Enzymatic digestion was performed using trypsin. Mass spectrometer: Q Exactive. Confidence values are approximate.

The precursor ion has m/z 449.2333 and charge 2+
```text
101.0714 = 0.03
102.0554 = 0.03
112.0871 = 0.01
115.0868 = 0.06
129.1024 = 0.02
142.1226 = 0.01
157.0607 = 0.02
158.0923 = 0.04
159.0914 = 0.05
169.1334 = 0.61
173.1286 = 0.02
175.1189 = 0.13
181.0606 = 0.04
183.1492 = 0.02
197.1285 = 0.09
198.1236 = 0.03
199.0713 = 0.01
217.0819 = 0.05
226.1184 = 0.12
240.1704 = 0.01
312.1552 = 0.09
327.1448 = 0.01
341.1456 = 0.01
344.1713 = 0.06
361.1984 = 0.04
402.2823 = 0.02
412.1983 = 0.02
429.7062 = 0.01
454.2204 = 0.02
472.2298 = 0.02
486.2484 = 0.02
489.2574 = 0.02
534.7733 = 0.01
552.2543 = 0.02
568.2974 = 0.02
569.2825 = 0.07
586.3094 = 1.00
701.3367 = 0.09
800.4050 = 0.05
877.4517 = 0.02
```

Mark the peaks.
175.1189 y1, 361.1984 y2, 489.2574 y3, 586.3094 y4, 701.3367 y5, 800.4050 y6, 197.1285 b2, 312.1552 b3, 158.0923 y1-NH3, 344.1713 y2-NH3, 472.2298 y3-NH3, 568.2974 y4-H2O, 569.2825 y4-NH3, 169.1334 a2, 198.1236 PQ-CO internal, 226.1184 PQ internal, 341.1456 DPQ internal, 412.1983 PQW internal, 101.0714 imm. Q, 112.0871 imm. R-NH3, 159.0914 imm. W

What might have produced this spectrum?
PVDPQWR
Posterior probability: 0.99

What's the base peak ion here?
Ion y4 is the peak at m/z 586.3094: the last 4 residues (PQWR), charge 1+.

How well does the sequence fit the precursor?
Calculated m/z 449.2325 implies an error of +1.8 ppm.